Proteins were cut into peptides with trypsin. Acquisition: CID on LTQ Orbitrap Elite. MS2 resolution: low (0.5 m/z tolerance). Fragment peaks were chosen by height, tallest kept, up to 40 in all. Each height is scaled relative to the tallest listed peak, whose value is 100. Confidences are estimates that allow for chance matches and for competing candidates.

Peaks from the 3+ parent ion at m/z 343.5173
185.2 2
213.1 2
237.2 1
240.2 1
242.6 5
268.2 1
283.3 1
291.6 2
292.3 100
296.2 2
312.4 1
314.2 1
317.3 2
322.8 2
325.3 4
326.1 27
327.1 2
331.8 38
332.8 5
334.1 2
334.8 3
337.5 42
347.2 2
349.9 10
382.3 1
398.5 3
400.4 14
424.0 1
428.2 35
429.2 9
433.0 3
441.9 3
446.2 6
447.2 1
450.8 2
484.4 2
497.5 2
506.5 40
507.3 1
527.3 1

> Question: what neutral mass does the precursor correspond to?
Result 1027.530 Da; calc: (m/z − 1.00728) × 3.

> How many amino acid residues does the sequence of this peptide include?
It has 9 residues.

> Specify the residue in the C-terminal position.
That is lysine (K).

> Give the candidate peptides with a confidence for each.
QTTDVHVTK, near certain, 99%

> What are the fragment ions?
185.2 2 unassigned
213.1 2 b2-NH3
237.2 1 unassigned
240.2 1 unassigned
242.6 5 y4²⁺
268.2 1 unassigned
283.3 1 unassigned
291.6 2 unassigned
292.3 100 y5²⁺
296.2 2 unassigned
312.4 1 unassigned
314.2 1 unassigned
317.3 2 unassigned
322.8 2 unassigned
325.3 4 unassigned
326.1 27 unassigned
327.1 2 unassigned
331.8 38 unassigned
332.8 5 unassigned
334.1 2 unassigned
334.8 3 unassigned
337.5 42 precursor-H2O³⁺
347.2 2 y3
349.9 10 y6²⁺
382.3 1 unassigned
398.5 3 unassigned
400.4 14 y7²⁺
424.0 1 unassigned
428.2 35 unassigned
429.2 9 unassigned
433.0 3 unassigned
441.9 3 unassigned
446.2 6 b4
447.2 1 b4 13C
450.8 2 unassigned
484.4 2 unassigned
497.5 2 unassigned
506.5 40 unassigned
507.3 1 unassigned
527.3 1 unassigned